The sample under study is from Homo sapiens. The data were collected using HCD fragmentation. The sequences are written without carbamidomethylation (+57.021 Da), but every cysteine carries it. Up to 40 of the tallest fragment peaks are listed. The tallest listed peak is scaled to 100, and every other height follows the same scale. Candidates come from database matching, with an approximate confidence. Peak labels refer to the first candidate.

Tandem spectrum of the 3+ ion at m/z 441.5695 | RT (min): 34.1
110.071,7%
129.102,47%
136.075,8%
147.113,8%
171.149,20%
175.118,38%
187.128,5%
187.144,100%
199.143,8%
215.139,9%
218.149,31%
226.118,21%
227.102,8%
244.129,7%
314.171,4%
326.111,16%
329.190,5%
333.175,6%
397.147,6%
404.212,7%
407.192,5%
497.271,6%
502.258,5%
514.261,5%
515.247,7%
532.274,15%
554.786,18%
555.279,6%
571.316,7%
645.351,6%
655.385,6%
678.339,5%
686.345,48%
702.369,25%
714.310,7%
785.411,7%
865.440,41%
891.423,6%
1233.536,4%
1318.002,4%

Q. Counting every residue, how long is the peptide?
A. Peptide length = 12 residues.

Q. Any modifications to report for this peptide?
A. Nope.

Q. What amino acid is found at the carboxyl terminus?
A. K, that is, lysine.

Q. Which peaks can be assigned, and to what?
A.
* 147.113 = y1
* 218.149 = y2
* 333.175 = y3
* 404.212 = y4
* 532.274 = y5
* 645.351 = y6
* 702.369 = y7
* 865.440 = y8
* 497.271 = y9++
* 554.786 = y10++
* 215.139 = b2
* 678.339 = b6
* 129.102 = y1-H2O
* 514.261 = y5-H2O
* 515.247 = y5-NH3
* 314.171 = y6-H2O++
* 187.144 = a2
* 244.129 = internal DK
* 407.192 = internal DKY
* 136.075 = immonium Y

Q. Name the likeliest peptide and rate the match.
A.
#1 TLDKYGIQADAK (prob. 0.99)